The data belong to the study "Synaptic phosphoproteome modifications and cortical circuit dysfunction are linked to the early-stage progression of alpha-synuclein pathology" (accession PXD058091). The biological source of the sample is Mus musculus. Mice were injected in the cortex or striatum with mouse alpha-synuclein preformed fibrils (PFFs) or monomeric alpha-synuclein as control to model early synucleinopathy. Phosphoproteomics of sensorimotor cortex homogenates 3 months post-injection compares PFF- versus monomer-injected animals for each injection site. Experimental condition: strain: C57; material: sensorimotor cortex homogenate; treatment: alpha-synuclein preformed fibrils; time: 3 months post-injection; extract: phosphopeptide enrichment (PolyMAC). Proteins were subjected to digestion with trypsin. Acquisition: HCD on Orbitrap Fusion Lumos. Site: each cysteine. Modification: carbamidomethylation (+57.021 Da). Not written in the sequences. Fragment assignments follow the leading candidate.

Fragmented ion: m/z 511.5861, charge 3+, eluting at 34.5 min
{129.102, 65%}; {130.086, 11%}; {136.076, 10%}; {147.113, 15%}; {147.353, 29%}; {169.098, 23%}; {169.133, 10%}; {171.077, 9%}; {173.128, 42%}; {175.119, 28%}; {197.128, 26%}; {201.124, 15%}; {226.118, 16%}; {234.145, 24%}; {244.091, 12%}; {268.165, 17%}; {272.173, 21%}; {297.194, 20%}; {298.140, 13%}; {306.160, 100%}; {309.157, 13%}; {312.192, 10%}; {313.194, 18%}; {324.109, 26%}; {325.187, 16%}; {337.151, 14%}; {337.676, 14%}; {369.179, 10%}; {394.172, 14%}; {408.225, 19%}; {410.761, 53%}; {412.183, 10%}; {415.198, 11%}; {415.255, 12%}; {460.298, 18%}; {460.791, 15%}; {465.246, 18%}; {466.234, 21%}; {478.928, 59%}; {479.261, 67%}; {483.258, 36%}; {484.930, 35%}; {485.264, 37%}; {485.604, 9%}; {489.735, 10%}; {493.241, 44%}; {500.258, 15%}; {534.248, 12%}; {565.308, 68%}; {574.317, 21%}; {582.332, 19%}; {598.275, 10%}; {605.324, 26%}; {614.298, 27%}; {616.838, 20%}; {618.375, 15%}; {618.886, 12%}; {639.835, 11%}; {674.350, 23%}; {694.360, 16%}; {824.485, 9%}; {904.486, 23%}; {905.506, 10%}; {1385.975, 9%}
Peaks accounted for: 175.119 = y1, 306.160 = y2, 324.109 = b2, 337.676 = y5++, 478.928 = precursor-H3PO4+++, 479.261 = precursor-H3PO4+++ iso1, 500.258 = y8++, 534.248 = b4, 565.308 = b10-H3PO4++, 605.324 = y10++, 614.298 = b10++, 639.835 = y11-H3PO4++, 674.350 = y5
Best match: RS[Phospho]PIPLDRPDMR, 99%
Modified residues: phosphorylation on S2
Calculated mass: 1531.7330 Da
Matched intensity: 33%
Bonds covered: 5 of 11
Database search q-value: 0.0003
Protein: Regulating synaptic membrane exocytosis protein 2 (Rims2, Q9EQZ7)